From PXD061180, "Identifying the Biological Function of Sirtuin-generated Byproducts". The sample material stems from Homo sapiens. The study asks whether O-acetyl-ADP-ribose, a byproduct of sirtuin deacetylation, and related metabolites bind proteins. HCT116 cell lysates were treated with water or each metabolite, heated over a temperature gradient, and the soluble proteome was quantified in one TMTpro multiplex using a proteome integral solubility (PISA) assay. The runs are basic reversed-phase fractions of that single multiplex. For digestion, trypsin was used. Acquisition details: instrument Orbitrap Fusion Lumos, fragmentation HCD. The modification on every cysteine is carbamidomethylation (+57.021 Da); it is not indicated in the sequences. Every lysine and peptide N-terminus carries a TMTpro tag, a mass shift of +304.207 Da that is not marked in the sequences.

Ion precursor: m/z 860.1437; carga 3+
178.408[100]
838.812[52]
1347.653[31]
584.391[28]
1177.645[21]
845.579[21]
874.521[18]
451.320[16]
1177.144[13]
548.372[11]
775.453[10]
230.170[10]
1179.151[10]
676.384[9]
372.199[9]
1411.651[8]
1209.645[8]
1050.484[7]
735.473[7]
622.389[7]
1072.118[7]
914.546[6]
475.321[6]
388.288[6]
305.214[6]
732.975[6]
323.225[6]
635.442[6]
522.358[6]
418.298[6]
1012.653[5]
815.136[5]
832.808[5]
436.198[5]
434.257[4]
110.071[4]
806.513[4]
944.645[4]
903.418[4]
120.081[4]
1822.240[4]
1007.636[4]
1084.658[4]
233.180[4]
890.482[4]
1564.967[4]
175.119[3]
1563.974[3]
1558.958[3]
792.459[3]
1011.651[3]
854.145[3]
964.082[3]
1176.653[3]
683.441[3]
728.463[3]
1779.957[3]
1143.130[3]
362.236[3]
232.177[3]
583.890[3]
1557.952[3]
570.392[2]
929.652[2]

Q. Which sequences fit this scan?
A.
* GLFIKPTVFSEVTDNM[Oxidation]R | confident

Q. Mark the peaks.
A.
120.081,immonium F
175.119,y1
305.214,intact tag
362.236,b1
372.199,y3-64
436.198,y3
475.321,b2
584.391,b5^2
622.389,b3
683.441,b7^2
732.975,b8^2
735.473,b4
806.513,b9^2
838.812,precursor-64^3
854.145,precursor-18^3
903.418,y8-64
914.546,b11^2
964.082,b12^2
1050.484,y9-64
1072.118,b14^2
1347.653,y12-64
1411.651,y12
1779.957,y13-64